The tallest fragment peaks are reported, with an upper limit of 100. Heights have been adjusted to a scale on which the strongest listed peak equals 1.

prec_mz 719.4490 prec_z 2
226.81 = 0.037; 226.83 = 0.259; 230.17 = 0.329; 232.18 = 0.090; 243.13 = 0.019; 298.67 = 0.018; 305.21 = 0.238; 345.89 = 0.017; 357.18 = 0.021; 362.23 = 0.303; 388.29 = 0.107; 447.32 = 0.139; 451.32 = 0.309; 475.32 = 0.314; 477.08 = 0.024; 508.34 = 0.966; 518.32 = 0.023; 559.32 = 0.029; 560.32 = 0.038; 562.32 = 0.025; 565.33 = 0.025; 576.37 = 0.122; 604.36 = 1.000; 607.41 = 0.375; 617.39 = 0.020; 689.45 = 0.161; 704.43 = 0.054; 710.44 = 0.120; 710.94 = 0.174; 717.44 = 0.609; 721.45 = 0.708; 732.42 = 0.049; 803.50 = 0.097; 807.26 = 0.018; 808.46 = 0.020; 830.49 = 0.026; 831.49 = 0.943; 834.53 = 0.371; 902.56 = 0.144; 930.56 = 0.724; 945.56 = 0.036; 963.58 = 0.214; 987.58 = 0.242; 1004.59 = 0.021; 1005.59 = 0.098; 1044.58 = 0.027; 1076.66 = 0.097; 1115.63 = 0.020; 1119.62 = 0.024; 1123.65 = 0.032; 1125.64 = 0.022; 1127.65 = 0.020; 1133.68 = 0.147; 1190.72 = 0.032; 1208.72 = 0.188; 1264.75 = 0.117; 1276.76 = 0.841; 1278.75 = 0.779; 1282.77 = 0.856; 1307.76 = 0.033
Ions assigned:
451.32: y1 +K(+304.21)
508.34: y2 +G
607.41: y3 +V
721.45: y4 +N
834.53: y5 +I
963.58: y6 +E
1076.66: y7 +L
362.23: b1 +(+304.21)-G
475.32: b2 +L
604.36: b3 +E
717.44: b4 +I
831.49: b5 +N
930.56: b6 +V
987.58: b7 +G
704.43: y4-17
945.56: y6-18
447.32: a2
576.37: a3
689.45: a4
803.50: a5
902.56: a6
710.44: precursor-18^2
710.94: precursor-17^2
243.13: internal-LE
305.21: whole tag
Best hit: (+304.21)-GLEINVGK(+304.21)
Confidence: firm
Other possibilities: none close
Share of listed intensity explained: 66%; Protein: Dihydrolipoyl dehydrogenase (lpdA, Q6MJP0); Position in protein: 374-381; Organism: Bdellovibrio bacteriovorus

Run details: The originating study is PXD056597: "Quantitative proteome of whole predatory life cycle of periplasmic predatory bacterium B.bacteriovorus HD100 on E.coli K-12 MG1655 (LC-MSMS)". The sample is from Bdellovibrio bacteriovorus HD100. Experimental condition: strain: HD100 and K-12 MG1655; material: cell pellet; genotype: wild type; medium: Ca/HEPES buffer. The digestion used trypsin. Spectra from Orbitrap Fusion Lumos.